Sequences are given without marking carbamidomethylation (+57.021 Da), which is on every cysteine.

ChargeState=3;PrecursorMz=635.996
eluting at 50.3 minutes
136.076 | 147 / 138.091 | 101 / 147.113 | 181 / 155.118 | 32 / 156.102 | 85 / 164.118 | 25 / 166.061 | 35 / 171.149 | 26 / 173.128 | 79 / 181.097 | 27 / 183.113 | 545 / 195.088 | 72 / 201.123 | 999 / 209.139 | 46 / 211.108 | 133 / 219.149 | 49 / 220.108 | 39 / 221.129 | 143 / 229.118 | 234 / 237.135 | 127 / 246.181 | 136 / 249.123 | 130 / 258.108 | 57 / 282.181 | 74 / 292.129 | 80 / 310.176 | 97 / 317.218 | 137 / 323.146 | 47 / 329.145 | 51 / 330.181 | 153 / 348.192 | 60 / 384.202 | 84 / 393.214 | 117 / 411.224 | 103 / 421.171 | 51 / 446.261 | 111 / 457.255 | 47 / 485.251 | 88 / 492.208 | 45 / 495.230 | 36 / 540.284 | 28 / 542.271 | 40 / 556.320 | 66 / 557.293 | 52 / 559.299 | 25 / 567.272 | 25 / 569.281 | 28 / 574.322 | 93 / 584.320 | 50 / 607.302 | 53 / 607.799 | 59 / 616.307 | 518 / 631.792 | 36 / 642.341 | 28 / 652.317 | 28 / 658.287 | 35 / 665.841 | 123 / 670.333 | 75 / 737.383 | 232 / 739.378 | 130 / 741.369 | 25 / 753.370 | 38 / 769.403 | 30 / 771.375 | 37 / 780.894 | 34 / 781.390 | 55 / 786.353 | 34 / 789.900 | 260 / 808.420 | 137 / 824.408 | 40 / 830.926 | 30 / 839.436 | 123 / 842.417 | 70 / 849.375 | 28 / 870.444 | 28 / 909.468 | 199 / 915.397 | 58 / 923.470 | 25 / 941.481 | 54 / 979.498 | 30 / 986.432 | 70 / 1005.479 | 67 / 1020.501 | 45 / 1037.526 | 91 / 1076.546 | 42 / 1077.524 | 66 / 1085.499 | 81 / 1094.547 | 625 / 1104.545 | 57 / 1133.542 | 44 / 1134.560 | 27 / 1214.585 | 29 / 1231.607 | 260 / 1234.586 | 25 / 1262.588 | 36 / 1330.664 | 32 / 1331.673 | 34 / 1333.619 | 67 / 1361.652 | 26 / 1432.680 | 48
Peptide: EVVTFVHGQTAYQEAVK - 99%
Molecular formula: C86H132N22O27; Calculated monoisotopic mass: 1904.9632 Da; Explained intensity: 71%; Cleavages seen: 15 of 16; Protein match: Tyrosine--tRNA ligase (tyrS, Q8DS44); Organism: Streptococcus mutans
What each peak is: [(136.076, "imm Y"), (147.113, "y1"), (195.088, "int. HG"), (201.123, "a2"), (209.139, "int. VH-CO"), (211.108, "b2-H2O"), (221.129, "int. TF-CO"), (229.118, "b2"), (237.135, "int. VH"), (246.181, "y2"), (249.123, "int. TF"), (258.108, "int. QE"), (292.129, "int. YQ"), (310.176, "b3-H2O"), (317.218, "y3"), (323.146, "int. HGQ"), (329.145, "int. QEA"), (330.181, "int. VTF-H2O"), (348.192, "int. VTF"), (384.202, "int. FVH"), (411.224, "b4-H2O"), (421.171, "int. YQE"), (446.261, "y4"), (485.251, "int. TFVH"), (492.208, "int. AYQE"), (557.293, "y5-NH3"), (574.322, "y5"), (607.302, "y11-H2O^2"), (607.799, "y11-NH3^2"), (616.307, "y11^2"), (665.841, "y12^2"), (737.383, "y6"), (739.378, "y13^2"), (780.894, "y14-H2O^2"), (781.390, "y14-NH3^2"), (789.900, "y14^2"), (808.420, "y7"), (830.926, "y15-NH3^2"), (839.436, "y15^2"), (909.468, "y8"), (979.498, "b9-H2O"), (1020.501, "y9-NH3"), (1037.526, "y9"), (1076.546, "y10-H2O"), (1077.524, "y10-NH3"), (1094.547, "y10"), (1214.585, "y11-NH3"), (1231.607, "y11"), (1330.664, "y12"), (1331.673, "y12 isotope")]

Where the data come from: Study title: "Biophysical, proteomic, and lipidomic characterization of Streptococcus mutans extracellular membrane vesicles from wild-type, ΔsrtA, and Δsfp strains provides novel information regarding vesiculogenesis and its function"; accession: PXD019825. The sample was obtained from Streptococcus mutans serotype C. Recorded for this sample: material: cytoplasmic membrane; medium: Terleckyj defined medium; genotype: sfp deletion. Digestion was done with trypsin. The instrument in this experiment was Q Exactive HF.